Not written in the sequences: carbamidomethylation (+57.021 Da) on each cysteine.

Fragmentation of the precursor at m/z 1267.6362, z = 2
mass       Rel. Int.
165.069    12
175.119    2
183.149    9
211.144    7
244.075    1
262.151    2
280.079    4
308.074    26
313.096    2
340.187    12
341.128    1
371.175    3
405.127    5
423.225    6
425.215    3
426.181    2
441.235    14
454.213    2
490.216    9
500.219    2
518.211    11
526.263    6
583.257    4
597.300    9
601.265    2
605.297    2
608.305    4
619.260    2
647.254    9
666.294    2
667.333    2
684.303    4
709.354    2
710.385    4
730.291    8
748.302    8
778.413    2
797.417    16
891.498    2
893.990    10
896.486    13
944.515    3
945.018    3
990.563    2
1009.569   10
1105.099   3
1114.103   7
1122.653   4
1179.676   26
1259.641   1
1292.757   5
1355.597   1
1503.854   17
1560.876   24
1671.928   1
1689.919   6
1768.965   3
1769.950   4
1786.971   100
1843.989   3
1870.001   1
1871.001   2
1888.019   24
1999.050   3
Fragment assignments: 175.119 y1+, 183.149 internal PI-CO, 211.144 internal PI, 244.075 b2-CH4SO+, 262.151 y2+, 280.079 a2+, 308.074 b2+, 340.187 internal PIE, 341.128 b3-CH4SO+, 371.175 internal CPI, 405.127 b3+, 425.215 y3+, 441.235 internal PIET, 454.213 b4-CH4SO+, 490.216 a4+, 500.219 internal CPIE, 518.211 b4+, 526.263 y4+, 583.257 b5-CH4SO+, 597.300 y5+, 608.305 internal PEGPNI, 619.260 a5+, 647.254 b5+, 667.333 internal PIETPE, 684.303 b6-CH4SO+, 710.385 y6+, 730.291 b6-H2O+, 748.302 b6+, 797.417 y7+, 893.990 y17++, 896.486 y8+, 944.515 y18++, 945.018 y18++ M+1, 1009.569 y9+, 1105.099 y21-H2O++, 1114.103 y21++, 1122.653 y10+, 1179.676 y11+, 1292.757 y12+, 1355.597 b12+, 1503.854 y14+, 1560.876 y15+, 1689.919 y16+, 1768.965 y17-H2O+, 1769.950 y17-NH3+, 1786.971 y17+, 1870.001 y18-H2O+, 1871.001 y18-NH3+, 1888.019 y18+, 1999.050 y19-H2O+
Likeliest peptide: M(ox)CPIETPEGPNIGLIVSLATYSR
Estimated probability: 99%
Mods: oxidation on M1 | Elemental formula: C110H180N28O36S2 | Theoretical neutral mass: 2533.2556 Da | Intensity explained: 92% | Stretches of unproven order: M1-C2, P10-N11

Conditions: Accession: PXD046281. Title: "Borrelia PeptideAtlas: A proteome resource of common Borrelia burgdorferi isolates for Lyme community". Sampled organism(s): Borreliella burgdorferi. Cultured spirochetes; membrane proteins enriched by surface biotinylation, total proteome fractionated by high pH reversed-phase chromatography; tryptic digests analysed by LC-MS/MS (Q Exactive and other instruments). Conditions of this sample: run type: fraction series; strain: B31-5A4; extract: total proteome, high pH reversed-phase fractionation; fraction: fraction 11.